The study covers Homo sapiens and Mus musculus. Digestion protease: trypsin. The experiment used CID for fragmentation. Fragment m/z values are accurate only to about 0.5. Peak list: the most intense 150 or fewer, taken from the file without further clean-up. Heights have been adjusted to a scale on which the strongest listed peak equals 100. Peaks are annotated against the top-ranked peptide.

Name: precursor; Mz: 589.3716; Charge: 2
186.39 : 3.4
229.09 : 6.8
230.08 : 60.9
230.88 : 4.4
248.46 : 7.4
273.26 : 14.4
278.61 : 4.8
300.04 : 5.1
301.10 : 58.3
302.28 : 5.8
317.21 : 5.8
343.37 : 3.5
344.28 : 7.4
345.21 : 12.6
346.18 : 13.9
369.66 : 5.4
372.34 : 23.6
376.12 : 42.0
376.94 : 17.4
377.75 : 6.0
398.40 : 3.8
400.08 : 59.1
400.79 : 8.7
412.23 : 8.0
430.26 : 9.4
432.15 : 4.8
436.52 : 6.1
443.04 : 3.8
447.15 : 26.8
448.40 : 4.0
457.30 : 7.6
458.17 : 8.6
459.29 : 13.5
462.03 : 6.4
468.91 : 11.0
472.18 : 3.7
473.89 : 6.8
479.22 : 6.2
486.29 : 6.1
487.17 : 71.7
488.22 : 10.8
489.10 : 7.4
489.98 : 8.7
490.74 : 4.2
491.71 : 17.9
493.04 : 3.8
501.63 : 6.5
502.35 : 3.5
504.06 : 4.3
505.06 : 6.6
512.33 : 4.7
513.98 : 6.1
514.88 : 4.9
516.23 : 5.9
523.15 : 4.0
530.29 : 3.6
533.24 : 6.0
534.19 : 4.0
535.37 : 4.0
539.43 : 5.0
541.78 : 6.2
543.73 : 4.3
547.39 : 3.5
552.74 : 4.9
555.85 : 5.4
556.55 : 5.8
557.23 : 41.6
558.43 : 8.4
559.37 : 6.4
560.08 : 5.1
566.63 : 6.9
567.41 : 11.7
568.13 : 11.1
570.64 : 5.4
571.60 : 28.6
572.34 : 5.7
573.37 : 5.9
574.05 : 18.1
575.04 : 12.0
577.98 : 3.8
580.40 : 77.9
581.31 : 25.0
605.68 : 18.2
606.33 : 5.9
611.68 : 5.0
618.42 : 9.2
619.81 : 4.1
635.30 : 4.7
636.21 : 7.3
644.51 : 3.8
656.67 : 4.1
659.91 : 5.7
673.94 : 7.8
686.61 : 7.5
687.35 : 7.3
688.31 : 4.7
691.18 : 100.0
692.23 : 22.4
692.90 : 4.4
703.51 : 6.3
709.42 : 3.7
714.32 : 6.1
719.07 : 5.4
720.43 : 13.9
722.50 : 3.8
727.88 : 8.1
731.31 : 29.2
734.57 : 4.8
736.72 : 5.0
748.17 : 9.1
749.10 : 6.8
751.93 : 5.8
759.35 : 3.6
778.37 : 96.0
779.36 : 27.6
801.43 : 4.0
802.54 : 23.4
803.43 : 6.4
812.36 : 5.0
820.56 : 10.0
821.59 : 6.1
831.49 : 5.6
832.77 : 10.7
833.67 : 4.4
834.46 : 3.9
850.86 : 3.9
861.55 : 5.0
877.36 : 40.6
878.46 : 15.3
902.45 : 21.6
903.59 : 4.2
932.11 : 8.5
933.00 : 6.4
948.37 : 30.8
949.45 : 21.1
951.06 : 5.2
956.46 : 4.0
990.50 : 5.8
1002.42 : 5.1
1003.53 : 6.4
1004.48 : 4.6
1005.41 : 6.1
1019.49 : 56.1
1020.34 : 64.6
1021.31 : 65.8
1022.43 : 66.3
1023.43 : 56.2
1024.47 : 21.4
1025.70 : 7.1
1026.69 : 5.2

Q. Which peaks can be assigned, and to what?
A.
* 691.18 = y4+
* 778.37 = y5+
* 580.40 = precursor-H2O++
* 487.17 = b3+
* 400.08 = b2+
* 301.10 = b1+
* 376.12 = y1+
* 877.36 = y6+
* 731.31 = b5+
* 779.36 = y5+ M+1
* 447.15 = y2+
* 692.23 = y4+ M+1
* 878.46 = y6+ M+1
* 346.18 = y4++
* 459.29 = a3+
* 488.22 = b3+ M+1

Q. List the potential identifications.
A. [+229.1629]-AVSPFAK[+229.1629] (highly likely)

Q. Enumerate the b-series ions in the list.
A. b1, b2, b3 and b5.